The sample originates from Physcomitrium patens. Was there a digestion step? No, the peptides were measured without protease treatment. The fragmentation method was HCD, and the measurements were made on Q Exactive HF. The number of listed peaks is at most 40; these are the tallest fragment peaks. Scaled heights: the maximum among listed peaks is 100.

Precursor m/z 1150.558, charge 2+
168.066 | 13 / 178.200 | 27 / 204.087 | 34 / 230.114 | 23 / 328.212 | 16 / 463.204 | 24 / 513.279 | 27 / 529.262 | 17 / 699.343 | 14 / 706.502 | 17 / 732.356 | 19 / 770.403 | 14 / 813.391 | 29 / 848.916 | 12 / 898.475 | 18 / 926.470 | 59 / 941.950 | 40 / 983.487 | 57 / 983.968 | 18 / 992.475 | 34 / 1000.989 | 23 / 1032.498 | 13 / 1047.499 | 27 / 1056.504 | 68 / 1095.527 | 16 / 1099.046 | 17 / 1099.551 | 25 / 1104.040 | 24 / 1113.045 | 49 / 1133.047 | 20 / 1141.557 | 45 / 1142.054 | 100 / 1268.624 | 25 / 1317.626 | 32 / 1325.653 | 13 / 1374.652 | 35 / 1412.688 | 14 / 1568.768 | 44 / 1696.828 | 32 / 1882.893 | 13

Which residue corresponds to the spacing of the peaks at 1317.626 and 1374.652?
The spacing comes out at 57.026. That corresponds to glycine (G), residue mass 57.021.

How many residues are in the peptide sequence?
It has 23 residues.

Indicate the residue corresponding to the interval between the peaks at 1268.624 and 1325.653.
The gap equals 57.029 and corresponds to glycine (G), which has a residue mass of 57.021.

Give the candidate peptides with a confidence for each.
#1 [Acetyl]-AKRDGENLGPSTGSGVQGETQLG - 0.99

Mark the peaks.
732.356 [y7], 1032.498 [y11], 1317.626 [y14], 1374.652 [y15], 513.279 [b4], 699.343 [b6], 813.391 [b7], 926.470 [b8], 983.487 [b9], 1268.624 [b12], 1325.653 [b13], 1412.688 [b14], 1568.768 [b16], 1696.828 [b17], 848.916 [b17²⁺], 1882.893 [b19], 941.950 [b19²⁺], 992.475 [b20²⁺], 1056.504 [b21²⁺], 1113.045 [b22²⁺], 529.262 [y5-H2O], 983.968 [b20-NH3²⁺], 1047.499 [b21-H2O²⁺], 1104.040 [b22-H2O²⁺], 898.475 [a8], 1141.557 [p-H2O²⁺], 1142.054 [p-NH3²⁺], 230.114 [internal-TQ]

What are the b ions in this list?
b4, b6, b7, b8, b9, b12, b13, b14, b16, b17, b19, b20, b21 and b22.

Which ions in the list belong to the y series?
y7, y11, y14 and y15.

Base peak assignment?
The identity of the m/z 1142.054 peak is p-NH3²⁺: the whole peptide after loss of ammonia.